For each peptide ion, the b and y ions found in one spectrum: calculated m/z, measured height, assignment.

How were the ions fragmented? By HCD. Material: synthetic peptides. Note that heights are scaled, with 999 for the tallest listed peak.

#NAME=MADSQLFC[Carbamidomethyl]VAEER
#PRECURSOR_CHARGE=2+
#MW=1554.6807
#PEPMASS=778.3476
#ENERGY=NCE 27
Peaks
175.119: 60 [y(1)]
203.085: 130 [b(2)]
304.162: 130 [y(2)]
318.112: 180 [b(3)]
405.144: 80 [b(4)]
433.204: 100 [y(3)]
504.241: 260 [y(4)]
533.202: 150 [b(5)]
603.310: 130 [y(5)]
646.286: 150 [b(6)]
763.340: 490 [y(6)]
793.355: 40 [b(7)]
910.409: 999 [y(7)]
1023.493: 649 [y(8)]
1052.454: 20 [b(9)]
1151.551: 180 [y(9)]
1238.583: 170 [y(10)]
1353.610: 190 [y(11)]
1424.647: 40 [y(12)]
$$$$

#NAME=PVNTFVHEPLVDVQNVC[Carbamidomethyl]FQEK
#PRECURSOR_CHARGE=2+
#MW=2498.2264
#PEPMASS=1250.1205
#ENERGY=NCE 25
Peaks
658.356: 200 [b(6)]
711.313: 200 [y(5)]
795.415: 200 [b(7)]
924.457: 999 [b(8)]
1151.551: 200 [y(9)]
1348.690: 200 [b(12)]
1575.784: 799 [y(13)]
1841.885: 200 [y(15)]
$$$$

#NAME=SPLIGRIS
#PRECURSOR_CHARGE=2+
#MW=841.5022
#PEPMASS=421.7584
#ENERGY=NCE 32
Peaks
185.092: 320 [b(2)]
219.134: 20 [y(2)]
298.176: 190 [b(3)]
312.695: 20 [b(6)++]
375.235: 20 [y(3)]
378.242: 120 [y(7)++]
432.257: 609 [y(4)]
545.341: 999 [y(5)]
658.425: 849 [y(6)]
755.477: 50 [y(7)]
$$$$

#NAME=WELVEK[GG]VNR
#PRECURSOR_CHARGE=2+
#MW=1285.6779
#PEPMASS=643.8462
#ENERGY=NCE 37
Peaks
175.119: 250 [y(1)]
289.162: 120 [y(2)]
316.129: 519 [b(2)]
388.230: 150 [y(3)]
429.213: 120 [b(3)]
630.368: 300 [y(4)]
759.411: 649 [y(5)]
858.479: 639 [y(6)]
971.563: 999 [y(7)]
1100.606: 350 [y(8)]
$$$$

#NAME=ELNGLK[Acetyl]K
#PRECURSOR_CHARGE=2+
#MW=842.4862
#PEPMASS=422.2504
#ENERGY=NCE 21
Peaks
147.113: 669 [y(1)]
243.134: 210 [b(2)]
301.187: 370 [y(5)++]
317.218: 559 [y(2)]
430.302: 220 [y(3)]
487.324: 799 [y(4)]
601.367: 999 [y(5)]
714.451: 40 [y(6)]
$$$$